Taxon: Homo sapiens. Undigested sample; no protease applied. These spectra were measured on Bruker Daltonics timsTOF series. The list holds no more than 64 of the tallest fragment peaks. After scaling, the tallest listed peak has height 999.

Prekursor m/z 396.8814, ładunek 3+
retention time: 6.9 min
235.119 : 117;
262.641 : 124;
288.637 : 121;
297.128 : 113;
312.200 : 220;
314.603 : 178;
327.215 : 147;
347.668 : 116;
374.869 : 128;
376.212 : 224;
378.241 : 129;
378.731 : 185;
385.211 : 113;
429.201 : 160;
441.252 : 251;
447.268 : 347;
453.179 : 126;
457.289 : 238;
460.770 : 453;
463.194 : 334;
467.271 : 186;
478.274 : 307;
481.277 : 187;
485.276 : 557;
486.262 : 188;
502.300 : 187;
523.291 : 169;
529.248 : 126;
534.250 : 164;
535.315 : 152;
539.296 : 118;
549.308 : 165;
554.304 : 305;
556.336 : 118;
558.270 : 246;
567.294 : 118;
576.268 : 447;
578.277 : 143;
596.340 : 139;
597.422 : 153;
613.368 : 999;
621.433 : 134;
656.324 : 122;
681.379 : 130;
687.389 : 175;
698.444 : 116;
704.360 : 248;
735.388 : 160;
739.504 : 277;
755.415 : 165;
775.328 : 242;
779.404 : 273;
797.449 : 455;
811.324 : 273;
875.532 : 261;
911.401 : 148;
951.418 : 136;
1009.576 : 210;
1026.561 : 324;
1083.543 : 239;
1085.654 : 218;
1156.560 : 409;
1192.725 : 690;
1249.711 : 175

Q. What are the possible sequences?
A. RAVASKIGHSY
Confidence: near certain, 99%
Other contenders: none

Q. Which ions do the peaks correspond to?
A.
- 288.637: y5^2
- 327.215: b3
- 460.770: b9^2
- 463.194: y4
- 467.271: b5-H2O
- 485.276: b5
- 558.270: y5-H2O
- 576.268: y5
- 596.340: b6-NH3
- 613.368: b6
- 704.360: y6

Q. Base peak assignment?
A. The signal at m/z 613.368 corresponds to b6, namely the first 6 residues (RAVASK), charge 1+.